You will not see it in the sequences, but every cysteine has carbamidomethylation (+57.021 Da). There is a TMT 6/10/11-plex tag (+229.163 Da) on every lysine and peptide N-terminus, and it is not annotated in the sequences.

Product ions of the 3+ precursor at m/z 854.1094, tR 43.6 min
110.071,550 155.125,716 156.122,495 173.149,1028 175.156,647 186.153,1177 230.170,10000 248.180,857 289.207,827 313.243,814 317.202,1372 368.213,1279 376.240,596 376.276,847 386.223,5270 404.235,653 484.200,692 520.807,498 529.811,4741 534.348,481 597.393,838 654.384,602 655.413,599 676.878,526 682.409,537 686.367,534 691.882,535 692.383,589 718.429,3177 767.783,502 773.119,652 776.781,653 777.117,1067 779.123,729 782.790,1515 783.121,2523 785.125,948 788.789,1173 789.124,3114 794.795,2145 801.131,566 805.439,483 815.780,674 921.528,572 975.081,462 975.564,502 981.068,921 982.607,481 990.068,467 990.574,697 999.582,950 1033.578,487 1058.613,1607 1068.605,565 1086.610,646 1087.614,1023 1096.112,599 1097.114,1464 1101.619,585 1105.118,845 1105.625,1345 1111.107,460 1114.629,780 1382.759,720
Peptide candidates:
1. SS[Phospho]PAAKPGST[Phospho]PSRPSSAK (75%)
2. SS[Phospho]PAAKPGS[Phospho]TPSRPSSAK (10%)
Same sequence; the site is what is uncertain.
Protein match: Microtubule-associated protein RP/EB family member 2 (MAPRE2, Q15555); Residues: 208-225; Neutral mass: 2559.306 Da
Peak identities (first sequence):
376.276: y1
534.348: y3
718.429: y5
1058.613: y8
529.811: y8 2+
317.202: b1
484.200: b2
520.807: y8-H2O 2+
1382.759: y12-H3PO4
691.882: y12-H3PO4 2+
990.068: y16-H3PO4 2+
386.223: b2-H3PO4
982.607: b6-H3PO4
289.207: a1
597.393: int. PAAK
230.170: intact tag
692.383: y12-H3PO4 2+ 13C
990.574: y16-H3PO4 2+ 13C

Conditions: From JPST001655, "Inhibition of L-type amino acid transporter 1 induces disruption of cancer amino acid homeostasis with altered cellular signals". Sample organism: Homo sapiens. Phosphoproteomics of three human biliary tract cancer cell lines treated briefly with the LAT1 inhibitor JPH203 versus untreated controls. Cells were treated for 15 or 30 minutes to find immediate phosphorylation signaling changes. Protease for the digest: trypsin. Spectrometer: Q Exactive.